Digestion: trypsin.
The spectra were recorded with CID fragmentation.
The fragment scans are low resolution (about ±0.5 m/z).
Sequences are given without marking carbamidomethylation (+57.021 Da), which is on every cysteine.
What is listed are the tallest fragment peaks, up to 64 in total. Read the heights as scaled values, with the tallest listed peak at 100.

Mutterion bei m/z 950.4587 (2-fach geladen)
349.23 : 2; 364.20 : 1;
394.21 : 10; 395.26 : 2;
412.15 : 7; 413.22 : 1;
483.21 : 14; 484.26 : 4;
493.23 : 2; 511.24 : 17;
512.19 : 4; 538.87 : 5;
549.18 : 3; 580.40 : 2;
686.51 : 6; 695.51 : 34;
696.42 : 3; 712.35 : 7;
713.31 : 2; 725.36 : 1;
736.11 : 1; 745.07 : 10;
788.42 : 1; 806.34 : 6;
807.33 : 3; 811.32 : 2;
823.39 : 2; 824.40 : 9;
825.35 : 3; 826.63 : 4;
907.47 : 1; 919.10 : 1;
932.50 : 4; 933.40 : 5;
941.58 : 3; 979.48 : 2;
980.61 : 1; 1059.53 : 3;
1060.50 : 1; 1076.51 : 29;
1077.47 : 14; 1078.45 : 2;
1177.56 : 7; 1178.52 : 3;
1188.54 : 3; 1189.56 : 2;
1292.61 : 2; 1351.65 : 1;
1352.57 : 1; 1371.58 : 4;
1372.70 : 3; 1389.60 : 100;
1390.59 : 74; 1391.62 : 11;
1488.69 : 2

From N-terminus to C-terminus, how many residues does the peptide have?
17 residues.

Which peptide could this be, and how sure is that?
FTYVPDTPPAVYGDTTR
Certainty: 0.99

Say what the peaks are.
549.18  y5
712.35  y6
811.32  y7
1076.51  y10
538.87  y10^2+
1177.56  y11
1292.61  y12
1389.60  y13
695.51  y13^2+
745.07  y14^2+
826.63  y15^2+
412.15  b3
511.24  b4
824.40  b7
1188.54  b11
1351.65  b12
1059.53  y10-NH3
1371.58  y13-H2O
686.51  y13-H2O^2+
394.21  b3-H2O
493.23  b4-H2O
806.34  b7-H2O
483.21  a4
941.58  prec-H2O^2+
395.26  b3-H2O isotope
413.22  b3 isotope
512.19  b4 isotope
713.31  y6 isotope
825.35  b7 isotope
1060.50  y10-NH3 isotope
1077.47  y10 isotope
1178.52  y11 isotope
1189.56  b11 isotope
1352.57  b12 isotope
1390.59  y13 isotope